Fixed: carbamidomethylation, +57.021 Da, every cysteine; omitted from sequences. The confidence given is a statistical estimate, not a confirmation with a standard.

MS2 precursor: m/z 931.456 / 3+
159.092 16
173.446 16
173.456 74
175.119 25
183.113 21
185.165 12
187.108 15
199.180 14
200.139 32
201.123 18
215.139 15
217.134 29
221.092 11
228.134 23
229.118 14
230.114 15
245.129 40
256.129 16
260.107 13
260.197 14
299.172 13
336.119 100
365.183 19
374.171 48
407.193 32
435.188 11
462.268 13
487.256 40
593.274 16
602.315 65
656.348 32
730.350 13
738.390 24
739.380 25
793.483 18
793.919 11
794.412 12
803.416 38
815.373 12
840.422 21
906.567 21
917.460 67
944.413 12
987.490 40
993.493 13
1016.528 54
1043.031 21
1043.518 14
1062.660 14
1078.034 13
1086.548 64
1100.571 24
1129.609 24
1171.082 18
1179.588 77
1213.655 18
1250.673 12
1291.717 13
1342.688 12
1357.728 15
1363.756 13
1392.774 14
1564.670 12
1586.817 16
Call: YGDVWSVMRPEDEVIVNFGHTSVR
Reliability: 99%
Could also be: none close
Mods: none
Formula: C124H186N34O38S
Monoisotopic mass: 2791.3388 Da
Backbone bonds with an ion: 15 of 23
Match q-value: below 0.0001
Protein match: Alpha-1,4 glucan phosphorylase (glgP, D5RDL7)
Precursor neutral mass: 2791.346 Da
Stretches of unproven order: Y1-G2, M8-D12, G19-H20, T21-V23
Labelled peaks: {"y1": 175.12, "y4": 462.27, "y6": 656.35, "y7": 803.42, "y8": 917.46, "y9": 1016.53, "y10": 1129.61, "y12": 1357.73, "y17^2": 993.49, "y18^2": 1043.03, "y19^2": 1086.55, "y20^2": 1179.59, "b2": 221.09, "b3": 336.12, "b4": 435.19, "b13": 1564.67, "y19-17^2": 1078.03, "y20-17^2": 1171.08, "a4": 407.19, "immonium W": 159.09}

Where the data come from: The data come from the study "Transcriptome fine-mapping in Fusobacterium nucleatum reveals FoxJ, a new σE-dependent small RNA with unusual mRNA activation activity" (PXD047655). The specimen is from Fusobacterium nucleatum subsp. nucleatum ATCC 23726. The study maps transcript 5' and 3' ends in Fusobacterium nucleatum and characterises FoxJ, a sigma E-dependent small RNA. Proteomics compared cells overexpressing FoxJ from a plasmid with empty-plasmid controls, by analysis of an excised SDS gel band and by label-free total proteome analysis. The sample: strain: ATCC 23726; material: cells; genome: NZ_CP028109.1. The protease used was trypsin. The measurements used Orbitrap Fusion as the mass spectrometer and HCD for fragmentation.